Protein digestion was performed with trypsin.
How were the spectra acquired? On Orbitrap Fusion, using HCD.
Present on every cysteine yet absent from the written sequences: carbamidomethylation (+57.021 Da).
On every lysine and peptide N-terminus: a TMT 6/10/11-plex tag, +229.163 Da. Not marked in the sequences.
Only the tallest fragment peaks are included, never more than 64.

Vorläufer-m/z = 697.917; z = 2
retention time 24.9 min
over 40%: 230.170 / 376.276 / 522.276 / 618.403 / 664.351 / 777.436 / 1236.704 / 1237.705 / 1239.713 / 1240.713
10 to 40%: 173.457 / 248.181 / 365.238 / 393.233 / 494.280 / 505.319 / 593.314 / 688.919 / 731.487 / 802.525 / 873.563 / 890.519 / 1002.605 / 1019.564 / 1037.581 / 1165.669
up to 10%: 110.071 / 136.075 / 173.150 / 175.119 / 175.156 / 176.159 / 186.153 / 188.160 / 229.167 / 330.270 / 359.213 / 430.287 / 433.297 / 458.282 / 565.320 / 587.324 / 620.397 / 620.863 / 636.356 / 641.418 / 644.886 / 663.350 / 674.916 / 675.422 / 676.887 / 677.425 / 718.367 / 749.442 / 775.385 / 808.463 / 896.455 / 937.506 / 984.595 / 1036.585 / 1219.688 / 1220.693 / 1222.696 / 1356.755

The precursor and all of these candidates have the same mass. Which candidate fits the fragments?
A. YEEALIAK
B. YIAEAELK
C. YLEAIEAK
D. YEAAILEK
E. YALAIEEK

Choose D, YEAAILEK. Matched ions (b and y): 6 for A, 6 for B, 4 for C, 14 for D and 6 for E.

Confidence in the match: 99%
Annotated peaks: 136.075 -> imm Y, 230.170 -> intact tag, 365.238 -> a1, 376.276 -> y1, 393.233 -> b1, 494.280 -> a2, 505.319 -> y2, 522.276 -> b2, 565.320 -> a3, 593.314 -> b3, 618.403 -> y3, 636.356 -> a4, 664.351 -> b4, 688.919 -> precursor-18^2+, 731.487 -> y4, 749.442 -> a5, 777.436 -> b5, 802.525 -> y5, 873.563 -> y6, 890.519 -> b6, 984.595 -> y7-18, 1002.605 -> y7, 1019.564 -> b7
Probable second peptide in the scan: EVEMGPFK, charge 2, m/z 697.89; its peaks: 458.282 -> b2, 587.324 -> b3, 620.397 -> y3, 718.367 -> b4, 775.385 -> b5, 808.463 -> y5, 937.506 -> y6